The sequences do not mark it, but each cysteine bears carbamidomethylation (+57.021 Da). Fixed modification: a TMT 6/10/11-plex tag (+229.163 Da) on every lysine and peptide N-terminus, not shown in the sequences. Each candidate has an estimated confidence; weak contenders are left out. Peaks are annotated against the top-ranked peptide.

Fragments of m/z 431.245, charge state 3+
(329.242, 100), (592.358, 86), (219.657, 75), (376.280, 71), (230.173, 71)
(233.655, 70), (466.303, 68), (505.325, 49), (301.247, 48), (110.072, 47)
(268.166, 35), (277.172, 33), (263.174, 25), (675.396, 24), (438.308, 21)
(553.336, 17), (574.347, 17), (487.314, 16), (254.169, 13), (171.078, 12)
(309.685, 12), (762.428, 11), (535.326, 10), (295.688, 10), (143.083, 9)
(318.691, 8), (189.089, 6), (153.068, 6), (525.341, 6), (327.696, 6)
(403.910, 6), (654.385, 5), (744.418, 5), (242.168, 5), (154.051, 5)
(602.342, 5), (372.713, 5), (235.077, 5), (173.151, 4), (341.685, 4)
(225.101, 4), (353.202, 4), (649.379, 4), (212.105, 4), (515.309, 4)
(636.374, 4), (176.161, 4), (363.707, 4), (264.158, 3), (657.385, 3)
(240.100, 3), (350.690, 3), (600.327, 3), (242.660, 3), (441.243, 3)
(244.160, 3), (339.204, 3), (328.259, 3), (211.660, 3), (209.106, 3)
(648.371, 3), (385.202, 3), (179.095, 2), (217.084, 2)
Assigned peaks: 110.072 immonium H, 189.089 int SE-CO, 217.084 int SE, 225.101 int HS, 230.173 cleaved tag, 233.655 b2^2+, 235.077 int SM(ox), 244.160 y2-H2O^2+, 268.166 b3-H2O^2+, 277.172 b3^2+, 301.247 a1, 329.242 b1, 341.685 b4-H2O^2+, 350.690 b4^2+, 376.280 y1, 385.202 b5-H2O^2+, 438.308 a2, 466.303 b2, 487.314 y2-H2O, 505.325 y2, 525.341 a3, 535.326 b3-H2O, 553.336 b3, 574.347 y3-H2O, 592.358 y3, 636.374 b4-CH4SO, 675.396 y4-CH4SO, 762.428 y5-CH4SO
Peptide candidates:
- VHSM(ox)SEK [secure]
PTMs: oxidation on M4
Formula: C49[13C]8H96N12[15N]2O17S
Backbone bonds with an ion: 6 of 6
Source protein: Electron-transferring-flavoprotein dehydrogenase (Dhaf_2774, B8FX79)
Location: 241-247
Measured neutral mass: 1290.713 Da
Cleavage: one end was not made by the enzyme

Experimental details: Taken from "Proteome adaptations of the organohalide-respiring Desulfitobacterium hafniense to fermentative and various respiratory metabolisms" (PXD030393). The sample originates from Desulfitobacterium hafniense DCB-2. Sample details: strain: DCB-2; material: cells; extract: OFF-Gel peptide fraction; fraction: 09. The peptides come from proteins digested with trypsin. For these measurements the instrument was Orbitrap Fusion Lumos and fragmentation was done by HCD.